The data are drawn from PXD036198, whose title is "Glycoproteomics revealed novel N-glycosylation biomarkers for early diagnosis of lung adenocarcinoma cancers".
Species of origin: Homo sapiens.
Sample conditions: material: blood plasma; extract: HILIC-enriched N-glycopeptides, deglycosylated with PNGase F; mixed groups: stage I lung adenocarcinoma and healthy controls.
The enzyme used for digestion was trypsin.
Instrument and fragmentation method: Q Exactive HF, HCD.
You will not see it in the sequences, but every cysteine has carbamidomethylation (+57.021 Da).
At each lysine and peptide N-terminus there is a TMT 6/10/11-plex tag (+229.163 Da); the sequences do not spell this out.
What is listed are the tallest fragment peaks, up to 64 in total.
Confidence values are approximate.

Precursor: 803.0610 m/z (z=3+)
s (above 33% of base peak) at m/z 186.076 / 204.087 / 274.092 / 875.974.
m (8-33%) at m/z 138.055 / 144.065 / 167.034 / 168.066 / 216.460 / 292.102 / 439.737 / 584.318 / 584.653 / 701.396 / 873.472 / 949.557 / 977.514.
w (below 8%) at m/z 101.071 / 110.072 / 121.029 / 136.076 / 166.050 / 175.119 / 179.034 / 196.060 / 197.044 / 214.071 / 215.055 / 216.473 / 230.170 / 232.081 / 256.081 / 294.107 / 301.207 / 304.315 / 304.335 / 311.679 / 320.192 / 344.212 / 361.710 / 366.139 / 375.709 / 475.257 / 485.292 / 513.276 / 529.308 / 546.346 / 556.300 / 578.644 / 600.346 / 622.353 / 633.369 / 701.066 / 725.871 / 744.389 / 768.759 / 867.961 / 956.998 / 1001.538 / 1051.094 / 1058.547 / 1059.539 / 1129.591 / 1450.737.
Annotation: 175.12 (y(1) +R), 529.31 (y(5)), 600.35 (y(6) +A), 701.40 (y(7) +T), 873.47 (y(9) +AT), 1001.54 (y(10) +Q), 1129.59 (y(11) +Q), 1450.74 (y(14) +PSH), 725.87 (y(14)^2), 301.21 (b(1) +A), 485.29 (b(3) +PS), 622.35 (b(4) +H), 311.68 (b(4)^2), 375.71 (b(5)^2 +Q), 439.74 (b(6)^2 +Q), 475.26 (b(7)^2 +A), 556.30 (y(11)-H2O^2), 138.06 (HexNAc fragment oxonium), 144.07 (HexNAc fragment oxonium), 168.07 (HexNAc-2H2O oxonium), 186.08 (HexNAc-H2O oxonium), 204.09 (HexNAc oxonium), 274.09 (NeuAc-H2O oxonium), 292.10 (NeuAc oxonium), 366.14 (HexHexNAc oxonium), 584.32 (Y0^3), 875.97 (Y0^2), 977.51 (Y1^2), 101.07 (Imm-Q), 110.07 (Imm-H), 230.17 (whole tag), 584.65 (Y0^3 isotope)
Potential peptides: {"APSHQQATTAGSPLR with O-linked sugar of composition HexNAc1Hex1NeuAc1 (+656.228 Da); the site is not settled": "probable, 90%"}
Precursor neutral mass: 2406.161 Da